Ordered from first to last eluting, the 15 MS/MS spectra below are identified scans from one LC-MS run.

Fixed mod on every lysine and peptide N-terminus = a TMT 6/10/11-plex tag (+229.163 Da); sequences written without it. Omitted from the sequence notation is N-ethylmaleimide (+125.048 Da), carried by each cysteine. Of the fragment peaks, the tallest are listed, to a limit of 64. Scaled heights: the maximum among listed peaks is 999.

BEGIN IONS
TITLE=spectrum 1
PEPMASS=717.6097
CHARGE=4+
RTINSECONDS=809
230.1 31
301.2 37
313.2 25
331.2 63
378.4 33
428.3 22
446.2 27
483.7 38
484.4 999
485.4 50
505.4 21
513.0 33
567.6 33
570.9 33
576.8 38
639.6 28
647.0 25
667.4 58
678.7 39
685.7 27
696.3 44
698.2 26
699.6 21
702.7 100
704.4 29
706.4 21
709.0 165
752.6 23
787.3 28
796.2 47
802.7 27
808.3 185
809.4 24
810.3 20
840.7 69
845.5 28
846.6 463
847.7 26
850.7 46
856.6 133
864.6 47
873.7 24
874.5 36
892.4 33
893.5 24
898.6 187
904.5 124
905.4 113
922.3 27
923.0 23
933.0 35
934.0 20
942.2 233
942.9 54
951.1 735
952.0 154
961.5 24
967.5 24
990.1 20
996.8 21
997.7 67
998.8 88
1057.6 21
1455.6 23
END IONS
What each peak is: 484.4 (b5 2+) | 951.1 (y20 2+) | 846.6 (b23 3+) | 942.2 (y20-H2O 2+) | 898.6 (b24 3+) | 856.6 (y24 3+) | 702.7 (y13-H2O 2+ or y13-NH3 2+) | 331.2 (y2) | 864.6 (b15 2+) | 796.2 (b14 2+) | 301.2 (b1) | 378.4 (b3 2+) | 845.5 (y17 2+) | 922.3 (y19 2+) | 446.2 (y3) | 313.2 (y2-H2O) | 647.0 (b10 2+) | 967.5 (b5) | 752.6 (b13 2+) | 428.3 (y3-H2O) | 505.4 (y9 2+)
Top candidate: APKPDGPGGGPGGSHMGGNYGDDRR
Assignment confidence: 99%

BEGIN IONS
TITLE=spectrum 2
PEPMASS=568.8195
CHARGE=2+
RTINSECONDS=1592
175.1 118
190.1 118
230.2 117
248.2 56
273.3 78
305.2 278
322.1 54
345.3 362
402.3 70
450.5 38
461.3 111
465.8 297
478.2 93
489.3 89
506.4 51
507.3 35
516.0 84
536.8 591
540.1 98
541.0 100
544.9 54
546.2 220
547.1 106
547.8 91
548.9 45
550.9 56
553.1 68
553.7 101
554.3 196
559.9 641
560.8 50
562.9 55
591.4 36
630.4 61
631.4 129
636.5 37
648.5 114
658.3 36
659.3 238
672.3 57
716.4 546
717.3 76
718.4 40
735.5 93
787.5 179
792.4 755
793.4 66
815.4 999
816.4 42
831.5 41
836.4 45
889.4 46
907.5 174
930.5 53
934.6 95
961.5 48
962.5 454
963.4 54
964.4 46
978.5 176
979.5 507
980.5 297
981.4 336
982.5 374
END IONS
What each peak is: 815.4 (b7) | 792.4 (y8) | 559.9 (parent-H2O 2+) | 716.4 (b6) | 962.5 (b8) | 345.3 (b1) | 305.2 (y2-NH3) | 659.3 (b5) | 546.2 (b4) | 787.5 (a7) | 631.4 (y6-NH3 or a5) | 175.1 (y1) | 648.5 (y6) | 461.3 (a3) | 547.1 (b4 iso1) | 934.6 (a8) | 478.2 (y4) | 735.5 (y7) | 489.3 (b3) | 717.3 (b6 iso1) | 402.3 (b2) | 793.4 (y8 iso1) | 630.4 (y6-H2O) | 322.1 (y2) | 963.4 (b8 iso1) | 816.4 (b7 iso1) | 591.4 (y5)
Top candidate: DGSGIGVFR
Assignment confidence: 99%
Source protein: FAT atypical cadherin 1 (Fat1, A0A1L1SQU7)

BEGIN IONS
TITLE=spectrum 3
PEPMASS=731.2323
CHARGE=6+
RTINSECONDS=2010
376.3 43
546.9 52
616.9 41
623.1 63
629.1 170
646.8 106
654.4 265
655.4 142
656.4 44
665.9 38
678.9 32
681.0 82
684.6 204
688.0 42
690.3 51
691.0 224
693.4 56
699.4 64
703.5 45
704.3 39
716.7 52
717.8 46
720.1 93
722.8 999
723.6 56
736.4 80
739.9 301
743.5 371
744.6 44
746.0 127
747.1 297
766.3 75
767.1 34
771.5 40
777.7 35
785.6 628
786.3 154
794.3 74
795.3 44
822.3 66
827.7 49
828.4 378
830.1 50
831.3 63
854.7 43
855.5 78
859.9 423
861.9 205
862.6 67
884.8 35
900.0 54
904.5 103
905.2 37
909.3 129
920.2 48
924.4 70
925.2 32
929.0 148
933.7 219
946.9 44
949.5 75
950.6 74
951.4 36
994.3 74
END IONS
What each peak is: 785.6 (y19 3+) | 743.5 (y10 2+) | 654.4 (b4) | 929.0 (y14 2+) | 655.4 (b4 iso1) | 904.5 (y22 3+) | 949.5 (b7) | 376.3 (y1)
Top candidate: QPQAPPTPQQTPATQTQGLPTQAQATPQHQQQHLLK
Assignment confidence: 90%
Source protein: AP2-associated protein kinase 1 (Aak1, Q3UHJ0)

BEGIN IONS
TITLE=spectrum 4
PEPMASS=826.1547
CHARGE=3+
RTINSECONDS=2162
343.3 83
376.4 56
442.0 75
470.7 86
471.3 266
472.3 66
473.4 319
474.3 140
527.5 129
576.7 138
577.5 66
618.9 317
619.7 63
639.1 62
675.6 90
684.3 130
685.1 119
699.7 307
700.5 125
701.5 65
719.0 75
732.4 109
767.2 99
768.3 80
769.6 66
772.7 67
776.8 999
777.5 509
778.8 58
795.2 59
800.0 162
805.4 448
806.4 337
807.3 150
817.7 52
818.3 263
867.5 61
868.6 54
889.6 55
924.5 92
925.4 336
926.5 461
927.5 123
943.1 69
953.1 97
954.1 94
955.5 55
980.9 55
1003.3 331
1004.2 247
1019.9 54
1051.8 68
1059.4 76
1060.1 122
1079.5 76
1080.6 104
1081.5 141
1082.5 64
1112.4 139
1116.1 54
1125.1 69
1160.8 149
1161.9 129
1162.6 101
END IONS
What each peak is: 776.8 (b10 2+) | 805.4 (y10 2+) | 925.4 (y6) | 473.4 (y2) | 699.7 (y8 2+) | 471.3 (b2) | 953.1 (b13 2+) | 343.3 (b1) | 1079.5 (b8) | 719.0 (b9 2+) | 472.3 (b2 iso1) | 867.5 (b6) | 376.4 (y1)
Top candidate: IQPAEVPDKDPQQVPK
Assignment confidence: 99%
Source protein: Sorting nexin-19 (Snx19, Q6P4T1)

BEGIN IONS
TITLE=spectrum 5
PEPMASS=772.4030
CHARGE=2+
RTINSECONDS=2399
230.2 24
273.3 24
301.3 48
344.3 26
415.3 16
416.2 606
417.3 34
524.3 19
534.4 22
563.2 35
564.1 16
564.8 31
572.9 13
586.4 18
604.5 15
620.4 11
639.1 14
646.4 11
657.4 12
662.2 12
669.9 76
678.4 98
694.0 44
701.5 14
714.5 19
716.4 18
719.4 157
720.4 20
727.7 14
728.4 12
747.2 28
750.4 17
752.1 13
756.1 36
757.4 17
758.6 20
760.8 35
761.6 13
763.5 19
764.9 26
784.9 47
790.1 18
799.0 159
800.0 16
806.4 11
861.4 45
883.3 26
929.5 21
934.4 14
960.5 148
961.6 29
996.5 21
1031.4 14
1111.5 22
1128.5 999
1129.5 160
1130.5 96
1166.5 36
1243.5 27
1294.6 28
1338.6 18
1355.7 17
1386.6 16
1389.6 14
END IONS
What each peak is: 1128.5 (y10) | 416.2 (b2) | 1129.5 (y10 iso1) | 301.3 (b1) | 417.3 (b2 iso1) | 564.8 (y10 2+) | 1243.5 (y11) | 273.3 (a1) | 1111.5 (y10-NH3)
Top candidate: ADPPQAMNALMR
Assignment confidence: 99%
Source protein: Interleukin enhancer-binding factor 3 (Ilf3, Q9Z1X4)

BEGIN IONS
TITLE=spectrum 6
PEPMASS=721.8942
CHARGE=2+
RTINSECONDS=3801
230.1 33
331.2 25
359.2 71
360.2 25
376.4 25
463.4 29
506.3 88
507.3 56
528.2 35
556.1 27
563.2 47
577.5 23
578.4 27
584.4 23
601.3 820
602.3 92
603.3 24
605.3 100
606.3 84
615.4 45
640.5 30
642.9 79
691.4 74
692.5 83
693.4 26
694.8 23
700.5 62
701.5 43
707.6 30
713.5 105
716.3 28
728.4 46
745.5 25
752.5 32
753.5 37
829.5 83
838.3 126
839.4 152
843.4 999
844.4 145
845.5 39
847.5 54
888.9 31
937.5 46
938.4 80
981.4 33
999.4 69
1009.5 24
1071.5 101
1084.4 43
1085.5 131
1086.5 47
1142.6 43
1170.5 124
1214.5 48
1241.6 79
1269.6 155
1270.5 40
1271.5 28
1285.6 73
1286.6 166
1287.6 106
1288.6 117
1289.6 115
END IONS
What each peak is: 838.3 (y4) | 605.3 (b3) | 506.3 (b2) | 691.4 (y3) | 937.5 (y5) | 1084.4 (y6) | 752.5 (b4) | 463.4 (y2) | 331.2 (a1) | 376.4 (y1) | 577.5 (a3)
Top candidate: EFVFCSK
Assignment confidence: 90%
Source protein: Large ribosomal subunit protein bL35m (Mrpl35, Q9CQL6)

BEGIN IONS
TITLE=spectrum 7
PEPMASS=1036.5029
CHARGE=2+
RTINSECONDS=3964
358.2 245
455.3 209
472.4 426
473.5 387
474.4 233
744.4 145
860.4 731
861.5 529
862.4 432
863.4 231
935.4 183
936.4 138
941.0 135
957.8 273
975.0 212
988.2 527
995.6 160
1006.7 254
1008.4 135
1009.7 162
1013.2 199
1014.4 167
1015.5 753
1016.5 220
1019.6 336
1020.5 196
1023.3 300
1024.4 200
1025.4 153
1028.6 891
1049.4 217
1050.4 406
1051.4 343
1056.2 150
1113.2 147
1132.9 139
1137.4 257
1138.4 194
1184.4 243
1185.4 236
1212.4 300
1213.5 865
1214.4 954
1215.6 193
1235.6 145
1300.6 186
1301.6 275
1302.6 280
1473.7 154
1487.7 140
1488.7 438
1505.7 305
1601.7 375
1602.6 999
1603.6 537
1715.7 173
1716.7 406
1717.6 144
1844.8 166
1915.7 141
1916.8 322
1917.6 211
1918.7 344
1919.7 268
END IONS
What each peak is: 860.4 (y7) | 472.4 (y4) | 1212.4 (b6) | 1023.3 (y8) | 1137.4 (y9) | 358.2 (b1) | 1049.4 (b5) | 455.3 (y4-NH3) | 1024.4 (y8 iso1) | 1138.4 (y9 iso1) | 1300.6 (y10) | 935.4 (b4) | 744.4 (a3) | 936.4 (b4 iso1)
Top candidate: QCWYNYPYQPLSR
Assignment confidence: 90%
Source protein: Ceramide synthase 5 (Cers5, Q9D6K9)

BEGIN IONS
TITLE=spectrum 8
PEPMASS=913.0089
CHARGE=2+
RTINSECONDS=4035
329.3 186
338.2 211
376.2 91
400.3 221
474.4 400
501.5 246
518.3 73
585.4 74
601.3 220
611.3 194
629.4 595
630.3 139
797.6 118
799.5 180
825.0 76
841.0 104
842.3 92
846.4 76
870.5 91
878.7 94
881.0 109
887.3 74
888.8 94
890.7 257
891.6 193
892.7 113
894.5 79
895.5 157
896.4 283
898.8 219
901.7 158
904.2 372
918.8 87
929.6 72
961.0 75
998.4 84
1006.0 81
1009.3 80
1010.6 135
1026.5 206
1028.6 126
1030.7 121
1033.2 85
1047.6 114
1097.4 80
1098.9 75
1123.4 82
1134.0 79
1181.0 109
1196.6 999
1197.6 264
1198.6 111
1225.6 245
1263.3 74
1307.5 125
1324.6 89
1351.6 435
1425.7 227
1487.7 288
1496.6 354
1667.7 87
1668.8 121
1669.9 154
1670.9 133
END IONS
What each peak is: 1196.6 (y11) | 629.4 (b4) | 1351.6 (b11) | 474.4 (y4) | 904.2 (parent-H2O 2+) | 1496.6 (y14) | 896.4 (y8-NH3) | 1197.6 (y11 iso1) | 501.5 (b3) | 1425.7 (y13) | 400.3 (b2) | 601.3 (a4) | 1026.5 (b8) | 611.3 (b4-H2O) | 329.3 (b1) | 799.5 (y7) | 895.5 (b7-NH3 or y8-H2O) | 630.3 (b4 iso1) | 1010.6 (y9-H2O) | 1028.6 (y9) | 797.6 (b6) | 1324.6 (y12) | 1123.4 (b9) | 894.5 (b7-H2O)
Top candidate: VATQPADNPLDVLSR
Assignment confidence: 99%
Source protein: Signal peptide peptidase-like 3 (Sppl3, Q9CUS9)

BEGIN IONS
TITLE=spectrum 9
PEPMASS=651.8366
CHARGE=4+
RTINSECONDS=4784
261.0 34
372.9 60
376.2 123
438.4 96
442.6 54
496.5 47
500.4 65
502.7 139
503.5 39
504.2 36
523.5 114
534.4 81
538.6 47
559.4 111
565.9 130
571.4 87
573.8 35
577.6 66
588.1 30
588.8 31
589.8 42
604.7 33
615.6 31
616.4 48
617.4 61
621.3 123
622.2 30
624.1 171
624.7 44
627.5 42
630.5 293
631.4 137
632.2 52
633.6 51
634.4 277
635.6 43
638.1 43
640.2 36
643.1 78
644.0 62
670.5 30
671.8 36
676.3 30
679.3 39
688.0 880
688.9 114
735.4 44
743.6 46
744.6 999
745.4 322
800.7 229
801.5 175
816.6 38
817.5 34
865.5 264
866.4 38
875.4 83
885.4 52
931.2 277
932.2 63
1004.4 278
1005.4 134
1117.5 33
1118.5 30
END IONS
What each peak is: 744.6 (y10 2+) | 688.0 (y9 2+) | 630.5 (y8 2+) | 1004.4 (b7) | 931.2 (y13 2+) | 865.5 (y12 2+) | 1005.4 (b7 iso1) | 565.9 (y7 2+) | 621.3 (y13 3+) | 376.2 (y1) | 559.4 (b8 2+) | 438.4 (b6 2+) | 875.4 (b6) | 534.4 (y11 3+) | 1117.5 (b8) | 1118.5 (b8 iso1)
Top candidate: TGNELMEILDEMDQSHRK
Assignment confidence: 99%
Source protein: Zinc finger TRAF-type-containing protein 1 (Zftraf1, P0DW87)

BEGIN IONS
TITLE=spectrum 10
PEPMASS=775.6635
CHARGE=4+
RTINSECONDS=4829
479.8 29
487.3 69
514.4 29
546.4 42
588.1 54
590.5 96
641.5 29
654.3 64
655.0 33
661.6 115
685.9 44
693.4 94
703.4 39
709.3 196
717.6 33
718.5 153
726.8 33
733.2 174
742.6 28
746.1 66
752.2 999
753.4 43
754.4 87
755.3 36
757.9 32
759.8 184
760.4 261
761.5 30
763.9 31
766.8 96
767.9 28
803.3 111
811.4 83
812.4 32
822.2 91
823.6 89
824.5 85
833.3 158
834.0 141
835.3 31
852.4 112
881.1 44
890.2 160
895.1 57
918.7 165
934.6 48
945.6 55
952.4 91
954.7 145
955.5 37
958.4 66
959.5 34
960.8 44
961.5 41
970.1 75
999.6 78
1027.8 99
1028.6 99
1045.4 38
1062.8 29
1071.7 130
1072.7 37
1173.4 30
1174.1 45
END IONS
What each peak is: 890.2 (y13 2+) | 833.3 (y12 2+ or b13 2+) | 954.7 (y14 2+) | 1071.7 (y16 2+) | 590.5 (y8 2+) | 693.4 (y6) | 822.2 (y7) | 754.4 (b5) | 811.4 (b6) | 487.3 (b2) | 958.4 (b7) | 546.4 (y5) | 1045.4 (b8) | 755.3 (b5 iso1) | 959.5 (b7 iso1) | 812.4 (b6 iso1) | 641.5 (b4)
Top candidate: QEPGLGFSFELTEQQKEFQATAR
Assignment confidence: 99%
Source protein: Medium-chain specific acyl-CoA dehydrogenase, mitochondrial (Acadm, P45952)

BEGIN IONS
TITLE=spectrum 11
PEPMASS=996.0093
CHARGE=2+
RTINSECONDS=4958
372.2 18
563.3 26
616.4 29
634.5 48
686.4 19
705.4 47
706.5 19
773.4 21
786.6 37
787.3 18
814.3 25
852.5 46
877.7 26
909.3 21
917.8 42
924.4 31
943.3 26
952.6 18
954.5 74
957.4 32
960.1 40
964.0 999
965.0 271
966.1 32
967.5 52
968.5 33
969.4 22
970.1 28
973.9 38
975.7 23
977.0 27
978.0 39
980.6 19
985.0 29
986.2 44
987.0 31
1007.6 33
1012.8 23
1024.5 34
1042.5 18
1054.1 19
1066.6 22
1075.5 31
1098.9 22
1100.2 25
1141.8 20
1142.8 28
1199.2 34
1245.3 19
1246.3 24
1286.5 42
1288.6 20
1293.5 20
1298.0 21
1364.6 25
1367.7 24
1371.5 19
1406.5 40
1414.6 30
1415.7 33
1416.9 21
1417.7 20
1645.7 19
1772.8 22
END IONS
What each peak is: 967.5 (b7) | 634.5 (b4) | 705.4 (b5) | 852.5 (b6) | 1024.5 (y6) | 968.5 (b7 iso1) | 987.0 (parent-H2O 2+) | 616.4 (b4-H2O) | 563.3 (b3) | 1367.7 (b10) | 706.5 (b5 iso1)
Top candidate: GLYAAFDCTATM(+15.99)K
Assignment confidence: 90%

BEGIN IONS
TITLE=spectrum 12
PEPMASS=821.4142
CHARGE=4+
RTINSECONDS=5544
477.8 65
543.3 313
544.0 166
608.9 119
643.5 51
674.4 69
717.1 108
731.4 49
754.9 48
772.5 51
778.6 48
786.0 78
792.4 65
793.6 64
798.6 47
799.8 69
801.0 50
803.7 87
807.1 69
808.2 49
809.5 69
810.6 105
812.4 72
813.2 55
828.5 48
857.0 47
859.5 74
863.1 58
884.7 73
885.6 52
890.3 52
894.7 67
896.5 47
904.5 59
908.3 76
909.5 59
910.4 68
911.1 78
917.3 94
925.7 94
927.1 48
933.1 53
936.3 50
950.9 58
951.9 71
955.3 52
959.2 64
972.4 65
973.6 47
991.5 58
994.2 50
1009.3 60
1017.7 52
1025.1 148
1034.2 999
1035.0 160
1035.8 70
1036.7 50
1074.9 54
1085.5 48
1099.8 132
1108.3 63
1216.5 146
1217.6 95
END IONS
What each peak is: 1034.2 (y19 2+) | 543.3 (b8 2+) | 1025.1 (y19-H2O 2+) | 1216.5 (b9) | 1099.8 (y20 2+) | 608.9 (b9 2+) | 717.1 (y13 2+) | 1217.6 (b9 iso1) | 917.3 (b15-H2O 2+ or b15-NH3 2+) | 925.7 (b15 2+) | 908.3 (y8) | 674.4 (b4) | 972.4 (b7) | 1085.5 (b8) | 973.6 (b7 iso1)
Top candidate: ESLDPSNLMPPPNQTPSPDQPFTLSTSR
Assignment confidence: 90%
Source protein: Holocytochrome c-type synthase (Hccs, P53702)

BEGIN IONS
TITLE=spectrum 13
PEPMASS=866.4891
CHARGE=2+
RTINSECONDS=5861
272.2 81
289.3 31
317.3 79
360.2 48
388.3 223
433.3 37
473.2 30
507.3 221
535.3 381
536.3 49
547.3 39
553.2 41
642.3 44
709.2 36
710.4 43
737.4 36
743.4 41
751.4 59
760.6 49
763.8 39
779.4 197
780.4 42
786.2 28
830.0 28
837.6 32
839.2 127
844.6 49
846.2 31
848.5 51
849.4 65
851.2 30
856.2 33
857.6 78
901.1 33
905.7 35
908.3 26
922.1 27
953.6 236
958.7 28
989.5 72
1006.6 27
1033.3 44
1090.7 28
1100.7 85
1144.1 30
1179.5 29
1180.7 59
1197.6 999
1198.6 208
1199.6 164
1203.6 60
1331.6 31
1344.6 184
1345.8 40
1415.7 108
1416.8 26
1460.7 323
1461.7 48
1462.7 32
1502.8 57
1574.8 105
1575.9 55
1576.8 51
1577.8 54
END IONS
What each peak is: 1197.6 (y10) | 535.3 (b3) | 1460.7 (b11) | 953.6 (y8) | 388.3 (b2) | 507.3 (a3) | 1198.6 (y10 iso1) | 779.4 (b5) | 1344.6 (y11) | 1415.7 (y12) | 1100.7 (y9) | 272.2 (y2) | 317.3 (b1) | 857.6 (parent-H2O 2+) | 989.5 (b7) | 1203.6 (b9) | 1180.7 (y10-NH3) | 751.4 (a5) | 848.5 (a6) | 536.3 (b3 iso1) | 1461.7 (b11 iso1) | 360.2 (a2) | 642.3 (y5) | 780.4 (b5 iso1) | 743.4 (y6) | 1345.8 (y11 iso1) | 1331.6 (b10) | 289.3 (a1) | 1179.5 (y10-H2O) | 1090.7 (b8) | 1416.8 (y12 iso1)
Top candidate: SAFPFPITLQEPR
Assignment confidence: 99%
Source protein: Vinexin (Sorbs3, Q9R1Z8)

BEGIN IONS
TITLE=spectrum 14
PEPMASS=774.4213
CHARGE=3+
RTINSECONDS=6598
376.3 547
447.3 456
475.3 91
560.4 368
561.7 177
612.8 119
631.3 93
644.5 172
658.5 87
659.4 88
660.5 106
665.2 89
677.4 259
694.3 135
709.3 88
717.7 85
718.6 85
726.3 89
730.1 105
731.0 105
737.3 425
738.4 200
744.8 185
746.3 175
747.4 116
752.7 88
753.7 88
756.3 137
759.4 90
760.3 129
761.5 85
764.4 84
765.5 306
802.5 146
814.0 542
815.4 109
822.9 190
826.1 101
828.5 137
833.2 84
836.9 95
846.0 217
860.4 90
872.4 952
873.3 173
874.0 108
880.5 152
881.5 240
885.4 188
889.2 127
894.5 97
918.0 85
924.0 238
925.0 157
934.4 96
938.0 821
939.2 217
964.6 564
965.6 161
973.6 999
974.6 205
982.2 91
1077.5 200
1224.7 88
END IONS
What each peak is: 973.6 (b17 2+) | 872.4 (b15-H2O 2+) | 938.0 (b16 2+) | 964.6 (b17-H2O 2+) | 376.3 (y1) | 447.3 (y2) | 560.4 (y3) | 881.5 (b15 2+) | 846.0 (b14 2+) | 1077.5 (b9) | 744.8 (b12 2+) | 802.5 (b13 2+) | 694.3 (b11 2+) | 760.3 (b6) | 612.8 (b10 2+) | 815.4 (y6-H2O) | 934.4 (y7) | 631.3 (y4) | 1224.7 (b10) | 718.6 (y5)
Top candidate: SSSGVLSMVFYTDSAIAK
Assignment confidence: 99%
Source protein: Neuropilin-1 (Nrp1, P97333)

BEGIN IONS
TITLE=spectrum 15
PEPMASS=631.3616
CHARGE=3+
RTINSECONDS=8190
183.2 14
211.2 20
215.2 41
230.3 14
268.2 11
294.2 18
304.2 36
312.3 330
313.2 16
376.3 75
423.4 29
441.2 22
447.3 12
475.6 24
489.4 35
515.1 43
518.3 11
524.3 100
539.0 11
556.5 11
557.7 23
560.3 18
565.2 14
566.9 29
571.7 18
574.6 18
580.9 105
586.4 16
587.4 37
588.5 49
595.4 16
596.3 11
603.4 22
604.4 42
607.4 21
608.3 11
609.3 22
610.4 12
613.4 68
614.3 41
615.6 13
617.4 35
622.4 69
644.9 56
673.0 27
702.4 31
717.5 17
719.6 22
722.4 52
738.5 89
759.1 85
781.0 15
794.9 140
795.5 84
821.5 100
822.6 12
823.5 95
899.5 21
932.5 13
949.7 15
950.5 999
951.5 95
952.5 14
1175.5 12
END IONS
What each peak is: 759.1 (b11 2+) | 376.3 (y1) | 644.9 (b9 2+) | 588.5 (b8 2+) | 604.4 (y3) | 587.4 (y3-NH3) | 489.4 (y2) | 702.4 (b10 2+) | 441.2 (b6-H2O 2+) | 899.5 (b6)
Top candidate: VCGLATFEIDLK
Assignment confidence: 90%
Source protein: Density-regulated protein (Denr, Q9CQJ6)

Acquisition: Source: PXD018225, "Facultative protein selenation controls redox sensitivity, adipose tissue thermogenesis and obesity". Sample source (organism): Mus musculus. Cleavage enzyme: trypsin. Fragmentation by CID; spectra measured on LTQ Orbitrap Velos. Fragment tolerance: 0.5 m/z.